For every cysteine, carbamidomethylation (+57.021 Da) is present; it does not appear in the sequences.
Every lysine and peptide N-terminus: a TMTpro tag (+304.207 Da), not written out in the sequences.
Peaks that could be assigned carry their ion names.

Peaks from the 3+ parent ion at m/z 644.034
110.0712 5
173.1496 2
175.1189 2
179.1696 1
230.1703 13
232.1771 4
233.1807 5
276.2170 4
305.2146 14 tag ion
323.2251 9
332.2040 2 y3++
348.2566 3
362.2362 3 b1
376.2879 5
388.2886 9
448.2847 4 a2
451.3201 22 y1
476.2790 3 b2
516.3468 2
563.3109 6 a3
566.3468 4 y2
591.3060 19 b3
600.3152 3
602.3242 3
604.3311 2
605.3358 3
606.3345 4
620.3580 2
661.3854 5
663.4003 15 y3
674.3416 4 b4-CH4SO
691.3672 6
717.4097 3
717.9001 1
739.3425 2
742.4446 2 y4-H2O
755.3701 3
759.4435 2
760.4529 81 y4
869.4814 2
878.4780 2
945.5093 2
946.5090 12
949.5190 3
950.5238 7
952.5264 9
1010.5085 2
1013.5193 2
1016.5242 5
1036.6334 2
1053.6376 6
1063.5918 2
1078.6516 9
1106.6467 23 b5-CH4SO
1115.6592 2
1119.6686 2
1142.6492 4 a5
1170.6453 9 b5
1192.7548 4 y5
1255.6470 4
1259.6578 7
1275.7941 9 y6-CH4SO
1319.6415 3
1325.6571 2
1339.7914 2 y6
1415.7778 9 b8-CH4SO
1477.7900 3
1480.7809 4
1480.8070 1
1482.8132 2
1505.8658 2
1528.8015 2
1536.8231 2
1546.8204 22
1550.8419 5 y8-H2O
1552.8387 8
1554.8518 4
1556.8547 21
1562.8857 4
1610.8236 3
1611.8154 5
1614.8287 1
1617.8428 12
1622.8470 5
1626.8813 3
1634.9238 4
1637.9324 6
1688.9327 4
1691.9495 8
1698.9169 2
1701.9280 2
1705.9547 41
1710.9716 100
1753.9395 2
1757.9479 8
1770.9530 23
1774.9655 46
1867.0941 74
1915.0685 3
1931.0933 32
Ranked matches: {"GNDM[Oxidation]KPPDK": "99%"}
PTMs: oxidation on M4
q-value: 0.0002
From protein: G protein-regulated inducer of neurite outgrowth 1 (Gprin1, A0A8I6AJM0)
Observed mass: 1929.080 Da
Residues the ladder does not order: none

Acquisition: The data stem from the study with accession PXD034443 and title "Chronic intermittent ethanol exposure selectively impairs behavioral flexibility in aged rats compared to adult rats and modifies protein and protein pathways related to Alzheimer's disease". Species of origin: Rattus norvegicus. Sample details: material: hippocampus; time: young adult (8 weeks old at start); tmt mix: ethanol gavage and water gavage rats; fraction: 2. Digestion: trypsin. Instrument for these spectra: Q Exactive HF.